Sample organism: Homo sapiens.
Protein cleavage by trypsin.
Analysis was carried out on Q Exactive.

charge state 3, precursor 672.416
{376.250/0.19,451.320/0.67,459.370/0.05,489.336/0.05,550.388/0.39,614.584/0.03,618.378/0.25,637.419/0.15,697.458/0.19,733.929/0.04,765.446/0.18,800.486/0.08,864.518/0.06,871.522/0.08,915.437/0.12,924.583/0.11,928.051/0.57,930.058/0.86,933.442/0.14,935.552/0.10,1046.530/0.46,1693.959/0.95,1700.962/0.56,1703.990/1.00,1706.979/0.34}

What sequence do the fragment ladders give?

The neutral mass is 2014.226 Da for the 3+ precursor at m/z 672.416.

Take water plus a proton (19.018) as the start and read the y series from the C-terminus:
y1 451.320: +432.302 = K(+304.21)
y2 550.388: +99.068 = V
y3 697.458: +147.070 = F
y5 924.583: +227.125 = a gap, perhaps A + R, or L/I + N, or Q + V
Difference between MH+ and the last y ion: 1090.65 = a stretch that the mass alone does not identify

b series from the N-terminal end, starting value H+ (1.007):
b1 376.250: +375.243 = A with the terminal +304.21
b2 489.336: +113.086 = L/I
b3 618.378: +129.042 = E
b4 765.446: +147.068 = F
b5 864.518: +99.072 = V
b6 935.552: +71.034 = A

Between the cleavages of b 935.552 and y 924.583, by the precursor mass: 156.11 = R

These steps get as far as [+304.2071]-ALEFVAR{227.125}FVK[+304.2071], leaving the gaps open. L stands for leucine or isoleucine, which have the same mass.

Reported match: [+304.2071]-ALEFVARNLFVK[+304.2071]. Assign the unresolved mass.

- NL: calculated 227.127, observed 227.125
Whole peptide: calculated 2014.222 Da, measured 2014.226.

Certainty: confident
Fragment assignments: b1 376.250; y1 451.320; b2 489.336; y2 550.388; b3 618.378; y3 697.458; b4 765.446; b5 864.518; y5 924.583; b6 935.552